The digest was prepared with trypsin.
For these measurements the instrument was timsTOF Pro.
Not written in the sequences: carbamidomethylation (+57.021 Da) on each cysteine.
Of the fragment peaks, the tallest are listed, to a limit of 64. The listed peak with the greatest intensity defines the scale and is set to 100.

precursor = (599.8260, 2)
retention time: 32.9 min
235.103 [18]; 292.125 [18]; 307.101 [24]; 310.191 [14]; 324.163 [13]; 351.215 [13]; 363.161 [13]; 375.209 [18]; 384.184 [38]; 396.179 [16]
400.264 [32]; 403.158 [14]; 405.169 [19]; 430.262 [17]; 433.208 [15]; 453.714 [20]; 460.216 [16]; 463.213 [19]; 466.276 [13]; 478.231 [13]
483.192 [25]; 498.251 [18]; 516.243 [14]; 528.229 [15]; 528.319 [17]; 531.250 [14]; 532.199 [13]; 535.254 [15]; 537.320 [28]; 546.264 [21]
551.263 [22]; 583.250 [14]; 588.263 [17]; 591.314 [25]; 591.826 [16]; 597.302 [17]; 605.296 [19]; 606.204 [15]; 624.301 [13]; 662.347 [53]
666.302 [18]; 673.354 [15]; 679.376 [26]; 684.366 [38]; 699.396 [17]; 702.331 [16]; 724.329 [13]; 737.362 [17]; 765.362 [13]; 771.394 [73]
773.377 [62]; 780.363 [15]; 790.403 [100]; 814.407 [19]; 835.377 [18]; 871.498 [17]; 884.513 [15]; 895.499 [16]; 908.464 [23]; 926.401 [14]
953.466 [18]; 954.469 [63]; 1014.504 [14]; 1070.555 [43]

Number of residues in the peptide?
10 residues long.

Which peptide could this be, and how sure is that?
#1 KGEISFQYVK - very strong, 99%

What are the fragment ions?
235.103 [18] ?; 292.125 [18] ?; 307.101 [24] ?; 310.191 [14] ?; 324.163 [13] ?; 351.215 [13] ?; 363.161 [13] internal SFQ; 375.209 [18] ?; 384.184 [38] ?; 396.179 [16] ?
400.264 [32] ?; 403.158 [14] ?; 405.169 [19] ?; 430.262 [17] ?; 433.208 [15] ?; 453.714 [20] ?; 460.216 [16] ?; 463.213 [19] ?; 466.276 [13] ?; 478.231 [13] ?
483.192 [25] ?; 498.251 [18] b5-NH3; 516.243 [14] ?; 528.229 [15] ?; 528.319 [17] ?; 531.250 [14] ?; 532.199 [13] ?; 535.254 [15] ?; 537.320 [28] ?; 546.264 [21] ?
551.263 [22] ?; 583.250 [14] ?; 588.263 [17] ?; 591.314 [25] prec-NH3²⁺; 591.826 [16] ?; 597.302 [17] ?; 605.296 [19] ?; 606.204 [15] ?; 624.301 [13] ?; 662.347 [53] b6
666.302 [18] ?; 673.354 [15] ?; 679.376 [26] ?; 684.366 [38] y5; 699.396 [17] ?; 702.331 [16] ?; 724.329 [13] ?; 737.362 [17] ?; 765.362 [13] ?; 771.394 [73] y6
773.377 [62] b7-NH3; 780.363 [15] ?; 790.403 [100] b7; 814.407 [19] ?; 835.377 [18] ?; 871.498 [17] ?; 884.513 [15] ?; 895.499 [16] ?; 908.464 [23] ?; 926.401 [14] ?
953.466 [18] b8; 954.469 [63] ?; 1014.504 [14] ?; 1070.555 [43] ?

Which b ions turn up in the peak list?
b6, b7 and b8.

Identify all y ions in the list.
y5 and y6.

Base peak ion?
m/z 790.403 corresponds to b7, i.e. the first 7 residues (KGEISFQ), charge 1+.

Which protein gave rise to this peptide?
Glucosamine-6-phosphate isomerase (gnpda1, A0A8C2I0I7, Cyprinus carpio), residues 58 to 67; the same sequence is also encoded elsewhere (other genes: 11).